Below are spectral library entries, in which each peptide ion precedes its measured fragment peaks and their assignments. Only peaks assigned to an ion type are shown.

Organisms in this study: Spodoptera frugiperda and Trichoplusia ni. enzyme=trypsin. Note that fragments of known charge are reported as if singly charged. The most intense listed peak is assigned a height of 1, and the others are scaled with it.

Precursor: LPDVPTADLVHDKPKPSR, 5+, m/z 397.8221
110.072,0.345 (immonium H)
158.093,0.058 (y1-NH3)
175.119,0.413 (y1)
180.105,0.057 (y3^2+)
183.149,0.038 (a2)
312.155,0.182 (internal PDV)
326.171,0.182 (b3)
342.177,0.038 (y3-NH3)
352.162,0.040 (internal VHD)
359.203,0.332 (y3)
381.187,0.099 (internal HDK)
425.240,0.186 (b4)
487.301,0.036 (y4)
584.351,0.453 (y5)
712.447,0.340 (y6)
827.473,0.249 (y7)
946.514,0.060 (y8-H2O)
964.533,1.000 (y8)
1063.600,0.083 (y9)
1176.685,0.250 (y10)
1291.713,0.271 (y11)
1362.748,0.150 (y12)
1463.796,0.073 (y13)
1542.841,0.043 (y14-H2O)
Conf.: 0.99